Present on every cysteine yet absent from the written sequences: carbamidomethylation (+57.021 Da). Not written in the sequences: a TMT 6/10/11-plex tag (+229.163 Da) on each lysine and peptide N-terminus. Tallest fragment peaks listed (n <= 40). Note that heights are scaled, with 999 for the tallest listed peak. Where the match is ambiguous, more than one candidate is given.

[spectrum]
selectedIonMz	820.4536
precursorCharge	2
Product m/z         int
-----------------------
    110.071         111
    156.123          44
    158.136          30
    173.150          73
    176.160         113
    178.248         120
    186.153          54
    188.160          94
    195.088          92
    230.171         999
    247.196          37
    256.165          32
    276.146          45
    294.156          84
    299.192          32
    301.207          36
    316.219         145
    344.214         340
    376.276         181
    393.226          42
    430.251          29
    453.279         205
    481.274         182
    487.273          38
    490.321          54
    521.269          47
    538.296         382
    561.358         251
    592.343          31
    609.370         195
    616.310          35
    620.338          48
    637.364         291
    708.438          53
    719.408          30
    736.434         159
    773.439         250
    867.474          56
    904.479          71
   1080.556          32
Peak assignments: {"230.171": "tag ion", "538.296": "b3", "344.214": "b1", "637.364": "b4", "561.358": "y3", "773.439": "y5", "453.279": "a2", "609.370": "a4", "481.274": "b2", "376.276": "y1", "736.434": "b5", "316.219": "a1", "110.071": "imm(H)", "195.088": "HG internal", "294.156": "HGV internal", "904.479": "y6", "867.474": "b6", "490.321": "y2", "708.438": "a5", "620.338": "b4-NH3", "521.269": "b3-NH3", "393.226": "HGVV internal", "256.165": "GVV internal", "719.408": "b5-NH3"}
Peptide call: NHGVVMPDANK (0.99)
Mods: only the fixed ones; Molecular formula: C65[13C]8H120N18[15N]2O20S; Mass error: +0.5 ppm; Backbone bonds with an ion: 9 of 10; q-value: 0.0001; From protein: Methylmalonate-semialdehyde/malonate-semialdehyde dehydrogenase [acylating], mitochondrial (ALDH6A1, Q02252); Location: 288-298; Protein's organism: Homo sapiens; Precursor neutral mass: 1638.893 Da; Residues whose order the peaks leave open: P7-D8

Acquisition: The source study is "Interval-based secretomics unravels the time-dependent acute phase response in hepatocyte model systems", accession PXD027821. Sample organism: Homo sapiens. Recorded for this sample: material: secretome (cell culture supernatant). Enzyme used for proteolysis: trypsin. Spectrometer: Q Exactive.